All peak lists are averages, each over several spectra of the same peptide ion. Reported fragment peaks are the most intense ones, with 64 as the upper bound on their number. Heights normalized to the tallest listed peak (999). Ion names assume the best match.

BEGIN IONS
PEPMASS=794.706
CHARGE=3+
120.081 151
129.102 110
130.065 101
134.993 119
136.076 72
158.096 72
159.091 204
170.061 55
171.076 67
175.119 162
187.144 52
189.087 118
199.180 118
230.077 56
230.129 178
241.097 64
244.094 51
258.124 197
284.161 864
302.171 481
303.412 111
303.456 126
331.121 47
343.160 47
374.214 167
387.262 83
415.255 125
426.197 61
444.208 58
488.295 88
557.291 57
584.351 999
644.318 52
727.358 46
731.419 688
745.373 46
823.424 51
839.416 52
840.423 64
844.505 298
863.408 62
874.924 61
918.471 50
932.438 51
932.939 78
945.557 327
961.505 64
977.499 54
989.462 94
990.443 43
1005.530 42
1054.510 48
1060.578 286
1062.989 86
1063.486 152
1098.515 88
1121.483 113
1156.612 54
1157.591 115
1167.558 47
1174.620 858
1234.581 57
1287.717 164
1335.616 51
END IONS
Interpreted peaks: 175.119 [y1 +R]; 488.295 [y4 +GQK]; 302.171 [y5^2+ +D]; 863.408 [y7 +ME]; 1121.483 [y9 +EE]; 1234.581 [y10 +I]; 1335.616 [y11 +T]; 839.416 [y14^2+ +TLQ]; 874.924 [y15^2+ +A]; 932.438 [y16^2+ +D]; 989.462 [y17^2+ +N]; 1062.989 [y18^2+ +F]; 1098.515 [y19^2+ +A]; 258.124 [b2 +WA]; 158.096 [y1-NH3]; 1054.510 [y18-NH3^2+]; 230.129 [a2]; 120.081 [imm. F]; 159.091 [imm. W]; 932.939 [y16^2+ 13C]; 1063.486 [y18^2+ 13C]
Plausible peptides:
1) WAFNDATLQTIEEMEDGQKR (99%)
Modified residues: none; Chemical formula: C102H156N28O36S; Theoretical neutral mass: 2381.0958 Da; Intensity explained: 26%; Cleavages seen: 13 of 19; Order taken from the database: T7-Q9, M14-E15, G17-K19

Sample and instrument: Sampled organism(s): Escherichia coli. Fragmentation technique: HCD.